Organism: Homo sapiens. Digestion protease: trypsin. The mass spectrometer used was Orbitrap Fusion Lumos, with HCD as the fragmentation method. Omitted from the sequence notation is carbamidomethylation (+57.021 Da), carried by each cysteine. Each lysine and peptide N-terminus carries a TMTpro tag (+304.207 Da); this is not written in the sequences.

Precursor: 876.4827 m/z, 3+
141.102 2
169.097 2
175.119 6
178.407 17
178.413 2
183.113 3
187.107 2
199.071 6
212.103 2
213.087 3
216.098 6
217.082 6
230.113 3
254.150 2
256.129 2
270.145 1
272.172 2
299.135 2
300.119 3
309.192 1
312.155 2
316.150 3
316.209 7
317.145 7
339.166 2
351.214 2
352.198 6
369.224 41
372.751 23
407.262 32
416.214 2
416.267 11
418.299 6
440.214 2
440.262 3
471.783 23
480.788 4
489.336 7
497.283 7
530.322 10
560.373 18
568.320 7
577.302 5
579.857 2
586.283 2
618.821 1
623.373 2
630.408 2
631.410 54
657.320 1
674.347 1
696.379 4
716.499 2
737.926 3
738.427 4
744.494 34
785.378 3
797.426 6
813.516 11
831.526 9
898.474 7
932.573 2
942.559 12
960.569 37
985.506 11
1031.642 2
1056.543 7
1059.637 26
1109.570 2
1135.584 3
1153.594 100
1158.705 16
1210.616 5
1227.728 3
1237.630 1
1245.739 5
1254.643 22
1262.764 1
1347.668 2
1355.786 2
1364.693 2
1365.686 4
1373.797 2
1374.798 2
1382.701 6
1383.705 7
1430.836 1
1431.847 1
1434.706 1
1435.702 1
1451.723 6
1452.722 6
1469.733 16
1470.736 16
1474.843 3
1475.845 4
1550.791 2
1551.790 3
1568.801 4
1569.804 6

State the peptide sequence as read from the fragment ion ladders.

The precursor sits at m/z 876.4827 with charge 3+, so the neutral mass is 2626.426 Da.

y ions: C-terminus first, starting mass water plus a proton (19.018):
y1 175.119: +156.101 = R
y2 272.172: +97.053 = P
y3 369.224: +97.052 = P
y4 440.262: +71.038 = A
y5 497.283: +57.021 = G
y6 568.320: +71.037 = A
y7 696.379: +128.059 = Q
y8 797.426: +101.047 = T
y9 898.474: +101.048 = T
y10 985.506: +87.032 = S
y11 1056.543: +71.037 = A
y12 1153.594: +97.051 = P
y13 1254.643: +101.049 = T
y14 1382.701: +128.058 = Q
y15 1469.733: +87.032 = S
y16 1568.801: +99.068 = V
Spacing between the final y ion and MH+: 1058.63 = a gap, left open

Beginning at a proton (1.007), read the b ions from the N-terminus:
b1 418.299: +417.292 = L/I with the terminal +304.21
b2 489.336: +71.037 = A
b3 560.373: +71.037 = A
b4 631.410: +71.037 = A
b5 744.494: +113.084 = L/I
b6 831.526: +87.032 = S
b7 960.569: +129.043 = E
b8 1059.637: +99.068 = V
b9 1158.705: +99.068 = V
b10 1245.739: +87.034 = S
b11 1373.797: +128.058 = Q
b12 1474.843: +101.046 = T

Peptide: LAAAISEVVSQTPASTTQAGAPPR | calculated mass: 2626.425 Da. The steps do not tell L from I, so the letters chosen there are not shown by the ladders.

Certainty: 99%
Identified fragments:
141.102 internal-PA-CO
169.097 internal-PA
175.119 y(1)
187.107 internal-VS
199.071 internal-SE-H2O
212.103 internal-QT-H2O
216.098 internal-SQ
217.082 internal-SE
230.113 internal-QT
256.129 internal-PAS
270.145 internal-TPA
272.172 y(2)
299.135 internal-SQT-H2O
316.150 internal-SEV
317.145 internal-SQT
351.214 y(3)-H2O
352.198 y(3)-NH3
369.224 y(3)
416.214 internal-VSQT
418.299 b(1)
440.262 y(4)
489.336 b(2)
497.283 y(5)
560.373 b(3)
568.320 y(6)
577.302 y(12) 2+
586.283 internal-PASTTQ
618.821 y(13)-H2O 2+
631.410 b(4)
696.379 y(7)
716.499 a(5)
744.494 b(5)
797.426 y(8)
813.516 b(6)-H2O
831.526 b(6)
898.474 y(9)
932.573 a(7)
942.559 b(7)-H2O
960.569 b(7)
985.506 y(10)
1031.642 a(8)
1056.543 y(11)
1059.637 b(8)
1135.584 y(12)-H2O
1153.594 y(12)
1158.705 b(9)
1227.728 b(10)-H2O
1245.739 b(10)
1254.643 y(13)
1355.786 b(11)-H2O
1364.693 y(14)-H2O
1365.686 y(14)-NH3
1373.797 b(11)
1374.798 b(11) isotope
1382.701 y(14)
1383.705 y(14) isotope
1451.723 y(15)-H2O
1452.722 y(15)-H2O isotope
1469.733 y(15)
1470.736 y(15) isotope
1474.843 b(12)
1475.845 b(12) isotope
1550.791 y(16)-H2O
1551.790 y(16)-NH3
1568.801 y(16)
1569.804 y(16) isotope